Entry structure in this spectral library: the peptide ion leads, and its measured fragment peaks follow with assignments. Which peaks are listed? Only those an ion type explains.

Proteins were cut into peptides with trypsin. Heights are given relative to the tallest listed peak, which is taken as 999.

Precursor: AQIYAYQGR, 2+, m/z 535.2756
136.076 353 Y immonium
157.109 30 y1-H2O
158.092 76 y1-NH3
172.108 48 a2
175.119 167 y1
183.077 405 b2-NH3
200.103 999 b2
232.140 49 y2
249.160 90 internal-IY-CO
277.153 47 internal-IY
292.127 34 internal-YQ
313.186 92 b3
348.190 60 internal-IYA
360.198 61 y3
506.233 47 y4-NH3
523.263 169 y4
594.299 353 y5
757.364 629 y6
870.446 579 y7
981.481 75 y8-NH3
Confidence: confident, 99%

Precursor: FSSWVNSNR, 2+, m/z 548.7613
120.081 956 F immonium
158.092 55 y1-NH3
159.091 296 W immonium
175.119 224 y1
202.083 35 internal-NS
207.113 999 a2
217.097 184 b2-H2O
235.107 225 b2
246.125 123 internal-SW-CO
272.135 48 y2-NH3
274.118 132 internal-SW
289.162 41 y2
304.129 117 b3-H2O
376.195 82 y3
473.211 70 y4-NH3
490.238 458 y4
572.280 39 y5-NH3
589.304 533 y5
775.385 198 y6
844.416 41 y7-H2O
862.417 405 y7
949.451 199 y8
Confidence: confident, 99%